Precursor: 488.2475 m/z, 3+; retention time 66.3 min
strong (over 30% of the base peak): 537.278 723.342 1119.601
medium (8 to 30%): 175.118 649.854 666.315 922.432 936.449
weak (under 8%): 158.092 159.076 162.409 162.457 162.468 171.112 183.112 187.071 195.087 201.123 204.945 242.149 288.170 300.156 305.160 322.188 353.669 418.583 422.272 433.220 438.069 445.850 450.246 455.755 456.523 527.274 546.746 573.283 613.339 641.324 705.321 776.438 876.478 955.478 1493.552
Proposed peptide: ADIQVGGVGESQFR
Match confidence: secure, 99%
Modified residues: none
Elemental formula: C62H99N19O22
Precursor mass error: -0.4 ppm
Cleavages seen: 10 of 13
Precursor neutral mass: 1461.721 Da
Order not shown by the fragments: A1-D2, Q4-V5
What each peak is: 175.118 y1+ +R; 322.188 y2+ +F; 450.246 y3+ +Q; 537.278 y4+ +S; 666.315 y5+ +E; 723.342 y6+ +G; 936.449 y9+ +GGV; 187.071 b2+ +AD; 300.156 b3+ +I; 527.274 b5+ +QV; 641.324 b7+ +GG; 158.092 y1-NH3+; 305.160 y2-NH3+; 433.220 y3-NH3+; 705.321 y6-H2O+; 573.283 y11-H2O++; 159.076 a2+; 242.149 int IQ

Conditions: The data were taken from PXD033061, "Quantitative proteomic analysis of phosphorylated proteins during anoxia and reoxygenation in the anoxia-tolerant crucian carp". Origin (species): Carassius carassius. Experimental condition: material: brain; extract: phosphopeptides (TiO2 enrichment). Proteins were proteolysed with trypsin. Measurements were performed with Q Exactive as the instrument.